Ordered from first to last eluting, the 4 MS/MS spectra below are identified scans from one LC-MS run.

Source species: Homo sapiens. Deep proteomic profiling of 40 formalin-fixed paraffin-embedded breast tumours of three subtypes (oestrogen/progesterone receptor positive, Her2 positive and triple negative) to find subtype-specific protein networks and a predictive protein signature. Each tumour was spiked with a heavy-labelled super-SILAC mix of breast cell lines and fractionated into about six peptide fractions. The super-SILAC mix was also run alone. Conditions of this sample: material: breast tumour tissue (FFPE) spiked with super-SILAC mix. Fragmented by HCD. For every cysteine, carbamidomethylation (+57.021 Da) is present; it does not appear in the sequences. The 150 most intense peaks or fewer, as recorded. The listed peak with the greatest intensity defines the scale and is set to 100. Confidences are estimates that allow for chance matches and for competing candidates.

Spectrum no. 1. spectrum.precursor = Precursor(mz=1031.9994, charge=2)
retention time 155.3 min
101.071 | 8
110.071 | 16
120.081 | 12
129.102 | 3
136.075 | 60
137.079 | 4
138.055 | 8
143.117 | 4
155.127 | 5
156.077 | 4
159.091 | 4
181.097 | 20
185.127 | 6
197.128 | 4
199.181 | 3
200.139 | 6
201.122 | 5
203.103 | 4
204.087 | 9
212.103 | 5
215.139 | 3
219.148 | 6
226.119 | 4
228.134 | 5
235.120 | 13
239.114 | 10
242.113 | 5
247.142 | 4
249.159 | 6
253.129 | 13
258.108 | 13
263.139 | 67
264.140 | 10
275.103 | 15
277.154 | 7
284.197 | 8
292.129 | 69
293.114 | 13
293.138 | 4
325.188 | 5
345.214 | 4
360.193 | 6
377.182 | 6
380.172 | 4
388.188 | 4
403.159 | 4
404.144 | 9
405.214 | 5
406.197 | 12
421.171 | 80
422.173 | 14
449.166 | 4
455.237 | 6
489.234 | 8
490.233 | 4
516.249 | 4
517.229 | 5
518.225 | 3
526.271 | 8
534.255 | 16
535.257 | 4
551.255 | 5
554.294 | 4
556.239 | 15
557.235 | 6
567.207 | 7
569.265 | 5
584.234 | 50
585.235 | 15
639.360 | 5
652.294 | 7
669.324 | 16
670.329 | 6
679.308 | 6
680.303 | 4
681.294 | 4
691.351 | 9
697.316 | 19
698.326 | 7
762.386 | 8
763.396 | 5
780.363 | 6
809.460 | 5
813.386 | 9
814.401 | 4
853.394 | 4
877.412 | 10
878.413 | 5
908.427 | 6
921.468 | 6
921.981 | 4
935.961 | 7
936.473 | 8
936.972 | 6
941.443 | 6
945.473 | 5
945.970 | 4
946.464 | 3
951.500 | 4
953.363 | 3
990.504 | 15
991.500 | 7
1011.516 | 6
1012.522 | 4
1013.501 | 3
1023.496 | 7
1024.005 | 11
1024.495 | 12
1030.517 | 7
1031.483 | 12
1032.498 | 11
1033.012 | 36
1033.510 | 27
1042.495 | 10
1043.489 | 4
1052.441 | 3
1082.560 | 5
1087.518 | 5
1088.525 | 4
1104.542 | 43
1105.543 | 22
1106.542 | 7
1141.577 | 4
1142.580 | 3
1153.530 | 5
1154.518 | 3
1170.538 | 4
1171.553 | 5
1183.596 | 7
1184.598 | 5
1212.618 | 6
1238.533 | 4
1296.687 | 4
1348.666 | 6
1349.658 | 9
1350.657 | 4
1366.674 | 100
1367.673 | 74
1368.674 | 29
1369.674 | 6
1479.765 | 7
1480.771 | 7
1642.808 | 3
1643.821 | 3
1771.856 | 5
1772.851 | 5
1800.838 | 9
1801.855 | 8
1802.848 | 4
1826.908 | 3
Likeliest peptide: YQEYIPVQTGAHADLNPF
Certainty: 99%
Chemical formula: C95H135N23O29
Bond coverage: 10 of 17
Neutral mass: 2061.984 Da
Assigned peaks: 101.071 immonium Q; 110.071 immonium H; 120.081 immonium F; 136.075 immonium Y; 137.079 immonium Y iso1; 197.128 internal-PV; 200.139 internal-VQ-CO; 212.103 internal-NP; 228.134 internal-VQ; 249.159 internal-YI-CO; 258.108 internal-QE; 263.139 y2; 264.140 y2 iso1; 275.103 b2-NH3; 277.154 internal-YI; 292.129 b2; 293.114 internal-EY; 325.188 internal-PVQ; 377.182 y3; 388.188 internal-EYI-H2O; 403.159 b3-H2O; 404.144 b3-NH3; 406.197 internal-EYI; 421.171 b3; 422.173 b3 iso1; 534.255 internal-QEYI; 535.257 internal-QEYI iso1; 554.294 internal-PVQTGA; 556.239 a4; 567.207 b4-NH3; 584.234 b4; 585.235 b4 iso1; 669.324 a5; 670.329 a5 iso1; 679.308 b5-H2O; 697.316 b5; 813.386 y7; 941.443 y9; 1042.495 y10; 1104.542 b9-H2O; 1105.543 b9-H2O iso1; 1106.542 b9-H2O iso2; 1153.530 y11-NH3; 1170.538 y11; 1348.666 y13-H2O; 1349.658 y13-NH3; 1350.657 y13-NH3 iso1; 1366.674 y13; 1367.673 y13 iso1; 1368.674 y13 iso2; 1369.674 y13 iso3; 1479.765 y14; 1480.771 y14 iso1; 1642.808 y15; 1643.821 y15 iso1; 1771.856 y16; 1772.851 a16; 1800.838 b16; 1801.855 b16 iso1; 1802.848 b16 iso2

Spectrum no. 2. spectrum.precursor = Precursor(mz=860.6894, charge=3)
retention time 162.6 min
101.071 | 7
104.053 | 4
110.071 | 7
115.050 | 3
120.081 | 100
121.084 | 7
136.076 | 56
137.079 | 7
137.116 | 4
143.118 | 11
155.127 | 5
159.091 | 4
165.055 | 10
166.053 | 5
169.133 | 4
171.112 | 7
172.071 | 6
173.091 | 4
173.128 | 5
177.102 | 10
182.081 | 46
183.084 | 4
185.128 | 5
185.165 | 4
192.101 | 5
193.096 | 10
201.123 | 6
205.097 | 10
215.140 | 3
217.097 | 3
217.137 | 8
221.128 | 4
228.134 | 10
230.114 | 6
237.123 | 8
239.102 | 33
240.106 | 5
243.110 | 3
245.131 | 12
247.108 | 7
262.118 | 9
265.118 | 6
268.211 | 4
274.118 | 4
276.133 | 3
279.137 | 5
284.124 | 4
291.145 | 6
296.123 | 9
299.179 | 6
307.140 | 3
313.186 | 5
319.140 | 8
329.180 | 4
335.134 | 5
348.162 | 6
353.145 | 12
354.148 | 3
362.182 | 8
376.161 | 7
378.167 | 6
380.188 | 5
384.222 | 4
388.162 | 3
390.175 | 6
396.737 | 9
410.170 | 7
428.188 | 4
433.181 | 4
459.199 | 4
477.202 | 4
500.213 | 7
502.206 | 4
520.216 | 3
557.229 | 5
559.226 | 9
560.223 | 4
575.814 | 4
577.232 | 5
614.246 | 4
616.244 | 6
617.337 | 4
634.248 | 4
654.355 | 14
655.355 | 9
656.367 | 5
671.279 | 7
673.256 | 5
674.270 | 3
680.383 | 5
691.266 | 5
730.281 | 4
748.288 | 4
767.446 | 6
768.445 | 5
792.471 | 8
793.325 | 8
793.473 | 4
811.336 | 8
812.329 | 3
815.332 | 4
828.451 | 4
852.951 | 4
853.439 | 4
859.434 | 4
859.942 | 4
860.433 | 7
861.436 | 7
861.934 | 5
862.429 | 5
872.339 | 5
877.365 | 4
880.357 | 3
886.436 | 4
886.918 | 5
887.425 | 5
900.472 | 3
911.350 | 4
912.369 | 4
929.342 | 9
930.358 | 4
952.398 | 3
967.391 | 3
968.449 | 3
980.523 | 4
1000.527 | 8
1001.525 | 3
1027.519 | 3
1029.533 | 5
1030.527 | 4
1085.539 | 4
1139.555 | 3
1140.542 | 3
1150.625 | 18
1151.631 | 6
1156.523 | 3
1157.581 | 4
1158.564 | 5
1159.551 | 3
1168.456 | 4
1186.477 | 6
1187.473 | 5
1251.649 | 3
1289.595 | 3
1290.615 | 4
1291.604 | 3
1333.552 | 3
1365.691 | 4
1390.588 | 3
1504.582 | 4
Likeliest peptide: GFGGASGGGYSSSGGFGGGFGGGSGGGFGGGY
Certainty: 99%
Chemical formula: C112H146N32O40
Bond coverage: 20 of 31
Neutral mass: 2579.046 Da
Assigned peaks: 115.050 internal-GG; 120.081 immonium F; 121.084 immonium F iso1; 136.076 immonium Y; 137.079 immonium Y iso1; 172.071 internal-GGG; 177.102 a2; 182.081 y1; 183.084 y1 iso1; 205.097 b2; 239.102 y2; 240.106 y2 iso1; 262.118 b3; 291.145 a4; 296.123 y3; 319.140 b4; 335.134 y4-H2O; 353.145 y4; 354.148 y4 iso1; 362.182 a5; 390.175 b5; 459.199 b6-H2O; 477.202 b6; 500.213 y5; 557.229 y6; 614.246 y7; 671.279 y8; 793.325 b10-H2O; 811.336 b10; 815.332 y10; 872.339 y11; 880.357 b11-H2O; 911.350 y12-H2O; 967.391 b12-H2O; 1168.456 b15-H2O; 1186.477 b15; 1187.473 b15 iso1; 1333.552 b16; 1390.588 b17; 1504.582 b19

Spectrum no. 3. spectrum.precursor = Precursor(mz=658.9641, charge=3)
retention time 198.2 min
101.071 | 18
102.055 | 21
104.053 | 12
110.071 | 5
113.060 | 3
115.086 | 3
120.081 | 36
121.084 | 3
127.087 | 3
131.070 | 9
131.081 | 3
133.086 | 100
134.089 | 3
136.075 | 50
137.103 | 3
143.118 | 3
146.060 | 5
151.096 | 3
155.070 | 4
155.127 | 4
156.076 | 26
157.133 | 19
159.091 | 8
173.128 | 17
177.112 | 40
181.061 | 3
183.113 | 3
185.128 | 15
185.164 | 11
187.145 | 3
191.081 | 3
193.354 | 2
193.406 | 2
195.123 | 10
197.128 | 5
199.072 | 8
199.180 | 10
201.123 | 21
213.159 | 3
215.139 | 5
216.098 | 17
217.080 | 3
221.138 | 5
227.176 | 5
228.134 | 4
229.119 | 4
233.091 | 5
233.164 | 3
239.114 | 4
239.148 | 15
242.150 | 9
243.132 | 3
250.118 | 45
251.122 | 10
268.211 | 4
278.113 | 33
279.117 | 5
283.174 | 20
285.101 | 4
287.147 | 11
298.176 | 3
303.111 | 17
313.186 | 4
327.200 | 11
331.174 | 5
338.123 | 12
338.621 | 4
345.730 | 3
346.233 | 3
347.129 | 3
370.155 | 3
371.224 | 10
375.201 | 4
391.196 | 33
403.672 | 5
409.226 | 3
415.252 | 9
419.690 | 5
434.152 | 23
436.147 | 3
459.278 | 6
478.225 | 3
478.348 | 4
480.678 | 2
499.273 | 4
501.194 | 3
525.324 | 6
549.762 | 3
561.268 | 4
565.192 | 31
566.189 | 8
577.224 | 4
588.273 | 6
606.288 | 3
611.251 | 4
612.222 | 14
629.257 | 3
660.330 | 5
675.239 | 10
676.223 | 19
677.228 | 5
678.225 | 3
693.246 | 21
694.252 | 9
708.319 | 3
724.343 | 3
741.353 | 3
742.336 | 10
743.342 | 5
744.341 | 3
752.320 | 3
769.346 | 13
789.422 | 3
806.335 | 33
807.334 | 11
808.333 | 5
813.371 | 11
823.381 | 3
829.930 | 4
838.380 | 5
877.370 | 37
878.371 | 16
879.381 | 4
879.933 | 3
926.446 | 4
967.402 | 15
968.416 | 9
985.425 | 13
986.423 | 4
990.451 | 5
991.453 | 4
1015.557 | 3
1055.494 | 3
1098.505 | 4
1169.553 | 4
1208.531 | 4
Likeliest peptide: NYISQYSEIAIQMMM[Oxidation]H
Certainty: 99%
Chemical formula: C85H131N21O27S3
Bond coverage: 13 of 15
Neutral mass: 1973.870 Da
Assigned peaks: 101.071 immonium Q; 102.055 immonium E; 104.053 immonium M; 110.071 immonium H; 136.075 immonium Y; 156.076 y1; 157.133 internal-IA-CO; 173.128 internal-IS-CO; 183.113 internal-IS-H2O; 185.128 internal-IA; 199.072 internal-SE-H2O; 201.123 internal-IS; 215.139 internal-EI-CO; 216.098 internal-SQ; 217.080 internal-SE; 239.114 y2-CH4SO; 242.150 internal-IQ; 243.132 internal-EI; 250.118 a2; 251.122 a2 iso1; 278.113 b2; 279.117 b2 iso1; 285.101 y2-H2O; 303.111 y2; 313.186 internal-AIQ; 347.129 y5++; 370.155 y3-CH4SO; 391.196 b3; 403.672 y6++; 434.152 y3; 478.225 b4; 501.194 y4-CH4SO; 565.192 y4; 588.273 b5-H2O; 606.288 b5; 629.257 y5-CH4SO; 676.223 y5-NH3; 677.228 y5-NH3 iso1; 678.225 y5-NH3 iso2; 693.246 y5; 694.252 y5 iso1; 741.353 a6; 742.336 y6-CH4SO; 743.342 y6-CH4SO iso1; 744.341 y6-CH4SO iso2; 752.320 b6-NH3; 769.346 b6; 806.335 y6; 807.334 y6 iso1; 808.333 y6 iso2; 813.371 y7-CH4SO; 877.370 y7; 878.371 y7 iso1; 879.381 y7 iso2; 985.425 b8; 986.423 b8 iso1; 990.451 y8; 991.453 y8 iso1; 1055.494 y9-CH4SO; 1098.505 b9; 1169.553 b10

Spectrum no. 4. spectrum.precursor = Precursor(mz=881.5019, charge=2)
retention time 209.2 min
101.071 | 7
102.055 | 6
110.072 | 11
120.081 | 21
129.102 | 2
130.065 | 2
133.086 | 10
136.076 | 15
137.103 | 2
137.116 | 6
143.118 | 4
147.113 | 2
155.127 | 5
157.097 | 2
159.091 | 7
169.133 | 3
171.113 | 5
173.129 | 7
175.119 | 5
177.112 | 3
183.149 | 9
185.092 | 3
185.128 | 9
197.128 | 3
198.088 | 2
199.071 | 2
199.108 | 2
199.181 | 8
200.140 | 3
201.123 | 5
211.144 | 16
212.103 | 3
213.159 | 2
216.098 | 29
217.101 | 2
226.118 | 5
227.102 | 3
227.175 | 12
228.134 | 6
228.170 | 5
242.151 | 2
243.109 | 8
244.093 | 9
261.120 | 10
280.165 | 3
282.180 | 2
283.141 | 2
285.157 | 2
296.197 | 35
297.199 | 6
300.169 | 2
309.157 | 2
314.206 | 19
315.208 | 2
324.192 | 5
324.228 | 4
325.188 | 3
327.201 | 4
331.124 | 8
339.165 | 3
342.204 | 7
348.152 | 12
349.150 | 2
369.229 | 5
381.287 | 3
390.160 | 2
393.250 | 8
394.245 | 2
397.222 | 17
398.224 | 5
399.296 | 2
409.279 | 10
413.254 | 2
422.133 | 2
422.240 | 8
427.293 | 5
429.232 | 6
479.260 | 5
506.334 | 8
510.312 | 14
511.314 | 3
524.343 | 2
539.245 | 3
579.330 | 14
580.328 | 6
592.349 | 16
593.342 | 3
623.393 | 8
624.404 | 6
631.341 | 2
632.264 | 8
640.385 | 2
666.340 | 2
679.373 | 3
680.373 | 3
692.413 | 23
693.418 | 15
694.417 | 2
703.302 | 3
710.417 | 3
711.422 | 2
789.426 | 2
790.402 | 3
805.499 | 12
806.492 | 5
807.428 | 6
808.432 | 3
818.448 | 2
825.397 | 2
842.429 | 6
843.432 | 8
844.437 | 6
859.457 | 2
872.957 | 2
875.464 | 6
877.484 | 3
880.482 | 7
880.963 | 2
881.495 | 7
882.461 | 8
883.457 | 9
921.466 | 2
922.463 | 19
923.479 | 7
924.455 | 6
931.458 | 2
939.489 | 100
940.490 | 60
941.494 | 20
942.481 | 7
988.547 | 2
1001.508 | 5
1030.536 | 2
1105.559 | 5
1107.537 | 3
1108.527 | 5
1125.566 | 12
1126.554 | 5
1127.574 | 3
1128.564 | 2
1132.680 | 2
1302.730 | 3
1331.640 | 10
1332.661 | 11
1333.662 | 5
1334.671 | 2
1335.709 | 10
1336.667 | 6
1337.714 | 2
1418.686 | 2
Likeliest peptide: ILSIPIWPPNLGISQN
Certainty: 99%
Chemical formula: C83H132N20O22
Bond coverage: 10 of 15
Neutral mass: 1760.989 Da
Assigned peaks: 101.071 immonium Q; 159.091 immonium W; 199.181 a2; 227.175 b2; 243.109 y2-H2O; 244.093 y2-NH3; 261.120 y2; 285.157 internal-NLG; 296.197 b3-H2O; 297.199 b3-H2O iso1; 309.157 internal-PPN; 314.206 b3; 315.208 b3 iso1; 324.228 internal-IPI; 325.188 internal-PNL; 331.124 y3-NH3; 348.152 y3; 397.222 internal-PIW; 398.224 internal-PIW iso1; 399.296 a4; 409.279 b4-H2O; 422.240 internal-PPNL; 427.293 b4; 479.260 internal-PPNLG; 506.334 b5-H2O; 524.343 b5; 592.349 internal-PPNLGI; 631.341 y6; 805.499 b7-H2O; 825.397 y8-NH3; 842.429 y8; 881.495 precursor++; 921.466 y9-H2O; 922.463 y9-NH3; 939.489 y9; 940.490 y9 iso1; 941.494 y9 iso2; 1108.527 y10-NH3; 1125.566 y10; 1335.709 y12